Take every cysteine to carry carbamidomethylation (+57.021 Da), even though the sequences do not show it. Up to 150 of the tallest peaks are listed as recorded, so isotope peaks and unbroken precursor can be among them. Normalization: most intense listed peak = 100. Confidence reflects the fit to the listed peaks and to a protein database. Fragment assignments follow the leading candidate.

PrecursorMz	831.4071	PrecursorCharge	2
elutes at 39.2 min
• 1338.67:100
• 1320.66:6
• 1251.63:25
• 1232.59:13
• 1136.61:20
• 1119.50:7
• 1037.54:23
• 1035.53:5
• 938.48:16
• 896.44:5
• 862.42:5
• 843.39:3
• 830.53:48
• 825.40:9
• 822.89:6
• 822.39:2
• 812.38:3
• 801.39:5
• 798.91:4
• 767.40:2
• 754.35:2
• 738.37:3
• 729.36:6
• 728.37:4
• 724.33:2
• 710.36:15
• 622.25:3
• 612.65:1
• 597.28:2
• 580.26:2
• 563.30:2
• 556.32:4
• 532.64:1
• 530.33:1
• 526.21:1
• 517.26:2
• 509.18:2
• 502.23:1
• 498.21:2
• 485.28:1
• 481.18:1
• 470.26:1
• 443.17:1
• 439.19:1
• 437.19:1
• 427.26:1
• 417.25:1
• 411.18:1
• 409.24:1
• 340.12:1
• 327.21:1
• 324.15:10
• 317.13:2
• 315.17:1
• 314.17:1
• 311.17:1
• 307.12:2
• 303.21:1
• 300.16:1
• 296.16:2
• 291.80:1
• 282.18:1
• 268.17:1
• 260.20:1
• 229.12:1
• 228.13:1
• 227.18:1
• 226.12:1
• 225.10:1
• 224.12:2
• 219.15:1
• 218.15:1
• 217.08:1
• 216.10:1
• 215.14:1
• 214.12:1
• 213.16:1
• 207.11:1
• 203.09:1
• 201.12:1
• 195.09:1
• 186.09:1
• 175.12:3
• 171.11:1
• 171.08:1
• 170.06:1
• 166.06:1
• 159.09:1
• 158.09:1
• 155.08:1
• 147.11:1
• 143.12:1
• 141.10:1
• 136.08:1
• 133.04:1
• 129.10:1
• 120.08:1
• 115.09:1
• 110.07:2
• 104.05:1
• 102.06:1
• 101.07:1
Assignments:
- 175.12: y(1) +R
- 498.21: y(3) +CY
- 597.28: y(4) +V
- 710.36: y(5) +I
- 825.40: y(6) +D
- 938.48: y(7) +I
- 1037.54: y(8) +V
- 1136.61: y(9) +V
- 1251.63: y(10) +D
- 1338.67: y(11) +S
- 738.37: y(12)++ +H
- 324.15: b(2) +WH
- 411.18: b(3) +S
- 526.21: b(4) +D
- 724.33: b(6) +VV
- 158.09: y(1)-NH3
- 481.18: y(3)-NH3
- 580.26: y(4)-NH3
- 1320.66: y(11)-H2O
- 729.36: y(12)-H2O++
- 296.16: a(2)
- 822.39: parent-H2O++
- 822.89: parent-NH3++
- 201.12: internal ID-CO
- 213.16: internal VI
- 225.10: internal HS
- 229.12: internal ID
- 314.17: internal DVV
- 340.12: internal HSD
- 427.26: internal DVVI
- 439.19: internal HSDV
- 110.07: immonium H
- 133.04: immonium C(cam)
- 136.08: immonium Y
- 159.09: immonium W
Proposed peptide: WHSDVVIDIVCYR
Posterior probability: 0.99
Alternatives: none
Mods: only the fixed ones
Elemental formula: C75H112N20O21S
Calculated monoisotopic mass: 1660.8032 Da
Cleavages seen: 11 of 12
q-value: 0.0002
Neutral mass: 1660.800 Da
Residues the ladder does not order: C11-Y12

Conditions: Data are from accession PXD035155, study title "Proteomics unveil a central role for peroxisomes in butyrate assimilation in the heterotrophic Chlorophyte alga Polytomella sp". Derived from Polytomella sp. SAG 198.80. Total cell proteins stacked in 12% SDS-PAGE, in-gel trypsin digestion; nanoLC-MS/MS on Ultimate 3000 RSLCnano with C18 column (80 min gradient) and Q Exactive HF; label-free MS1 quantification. The digesting enzyme was trypsin. Data acquired on Q Exactive HF.